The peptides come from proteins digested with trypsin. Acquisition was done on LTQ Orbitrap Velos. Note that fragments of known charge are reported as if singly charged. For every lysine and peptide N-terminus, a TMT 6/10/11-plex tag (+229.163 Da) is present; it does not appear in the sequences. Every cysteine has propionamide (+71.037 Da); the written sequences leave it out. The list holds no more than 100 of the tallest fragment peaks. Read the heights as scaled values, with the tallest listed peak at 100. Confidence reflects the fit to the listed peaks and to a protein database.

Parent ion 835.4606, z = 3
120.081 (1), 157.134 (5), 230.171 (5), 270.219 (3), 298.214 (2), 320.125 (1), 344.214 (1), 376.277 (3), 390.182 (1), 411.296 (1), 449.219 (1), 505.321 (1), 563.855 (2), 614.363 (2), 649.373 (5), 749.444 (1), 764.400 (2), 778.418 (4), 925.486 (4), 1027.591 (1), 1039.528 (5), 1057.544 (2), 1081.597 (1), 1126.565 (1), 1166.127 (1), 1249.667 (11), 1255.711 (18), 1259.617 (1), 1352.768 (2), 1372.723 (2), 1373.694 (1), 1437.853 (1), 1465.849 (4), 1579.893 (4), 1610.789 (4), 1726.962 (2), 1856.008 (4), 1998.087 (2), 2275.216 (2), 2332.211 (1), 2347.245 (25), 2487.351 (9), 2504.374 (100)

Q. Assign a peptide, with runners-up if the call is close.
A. NYYKVEPLNFEGSEK
Confidence: 99%

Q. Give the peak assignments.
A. 2504.37 = p+, 1255.71 = b6+, 1249.67 = y9+, 649.37 = y4+, 230.17 = whole tag, 1039.53 = y7+, 778.42 = y5+, 1579.89 = b9+, 1856.01 = b11+, 1465.85 = b8+, 925.49 = y6+, 376.28 = y1+, 1726.96 = b10+, 1352.77 = b7+, 1998.09 = y13+, 505.32 = y2+, 1027.59 = b4+, 1437.85 = a8+, 120.08 = imm F, 344.21 = b1+, 749.44 = int. YKVE

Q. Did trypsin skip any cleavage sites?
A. The sequence shows 1: after K4.